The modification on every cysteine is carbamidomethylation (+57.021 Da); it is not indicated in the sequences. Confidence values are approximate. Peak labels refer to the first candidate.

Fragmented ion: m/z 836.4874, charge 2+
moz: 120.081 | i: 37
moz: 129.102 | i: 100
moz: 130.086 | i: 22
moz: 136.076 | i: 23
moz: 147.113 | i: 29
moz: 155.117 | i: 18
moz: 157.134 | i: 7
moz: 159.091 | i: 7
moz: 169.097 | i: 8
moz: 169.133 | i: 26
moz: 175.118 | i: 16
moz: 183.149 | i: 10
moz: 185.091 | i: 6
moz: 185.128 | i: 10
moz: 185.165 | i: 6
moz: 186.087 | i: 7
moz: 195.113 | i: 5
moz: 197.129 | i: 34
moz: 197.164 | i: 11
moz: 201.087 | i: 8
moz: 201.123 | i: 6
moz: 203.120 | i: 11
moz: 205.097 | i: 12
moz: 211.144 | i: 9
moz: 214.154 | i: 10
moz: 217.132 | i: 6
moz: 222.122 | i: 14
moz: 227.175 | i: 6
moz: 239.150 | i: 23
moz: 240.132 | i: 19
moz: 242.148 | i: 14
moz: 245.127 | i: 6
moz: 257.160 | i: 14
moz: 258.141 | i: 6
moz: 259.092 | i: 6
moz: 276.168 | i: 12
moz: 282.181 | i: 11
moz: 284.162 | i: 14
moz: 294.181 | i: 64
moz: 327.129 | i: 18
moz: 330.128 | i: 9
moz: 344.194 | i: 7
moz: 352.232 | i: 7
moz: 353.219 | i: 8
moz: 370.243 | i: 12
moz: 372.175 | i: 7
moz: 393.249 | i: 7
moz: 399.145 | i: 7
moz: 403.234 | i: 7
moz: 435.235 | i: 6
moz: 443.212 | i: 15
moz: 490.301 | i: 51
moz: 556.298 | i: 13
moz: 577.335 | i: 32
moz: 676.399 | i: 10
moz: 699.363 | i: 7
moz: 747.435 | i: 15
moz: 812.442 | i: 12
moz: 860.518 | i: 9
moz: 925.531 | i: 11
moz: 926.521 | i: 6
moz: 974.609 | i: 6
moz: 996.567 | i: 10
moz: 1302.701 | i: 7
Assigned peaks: 147.113 = y1, 294.181 = y2, 393.249 = y3, 490.301 = y4, 577.335 = y5, 676.399 = y6, 747.435 = y7, 860.518 = y8, 257.160 = b2, 370.243 = b3, 699.363 = b6, 812.442 = b7, 925.531 = b8, 996.567 = b9, 129.102 = y1-18, 130.086 = y1-17, 276.168 = y2-18, 239.150 = b2-18, 240.132 = b2-17, 352.232 = b3-18, 353.219 = b3-17, 157.134 = internal LA-28, 169.133 = internal PV-28, 185.091 = internal SP, 185.128 = internal LA, 197.129 = internal PV, 201.087 = internal AE, 214.154 = internal QL-28, 227.175 = internal LL, 242.148 = internal QL, 258.141 = internal AVS, 259.092 = internal EE, 284.162 = internal VSP, 330.128 = internal AEE, 344.194 = internal PVF, 372.175 = internal EEL, 443.212 = internal LAEE, 120.081 = immonium F
Ranking:
1. KQLAEELLAVSPVFK, probability 99%
Modifications: none
Elemental formula: C78H130N18O22
Theoretical neutral mass: 1670.9607 Da
Protein: Stringent starvation protein A (sspA, B4EXM1)
Protein positions: 130-144
Precursor neutral mass: 1670.960 Da
Residues whose order the peaks leave open: K1-Q2, A4-E6

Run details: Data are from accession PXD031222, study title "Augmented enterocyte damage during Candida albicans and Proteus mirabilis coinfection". The study's record names Candida albicans and Proteus mirabilis HI4320. The study asks why coinfection of enterocytes with Candida albicans and Proteus mirabilis causes more host cell damage than either microbe alone. For proteomics, P. mirabilis was grown in plain cell culture medium (KBM) or in Candida-conditioned KBM (CCM) for 5 h. Bacterial pellets (proteome) and supernatants (secretome) were analysed to compare hemolysin HpmA abundance. Sample details: strain: HI4320; medium: KBM cell culture medium; treatment: none (unconditioned medium); time: 5 h. The digestion used trypsin. Instrument for these spectra: Q Exactive HF.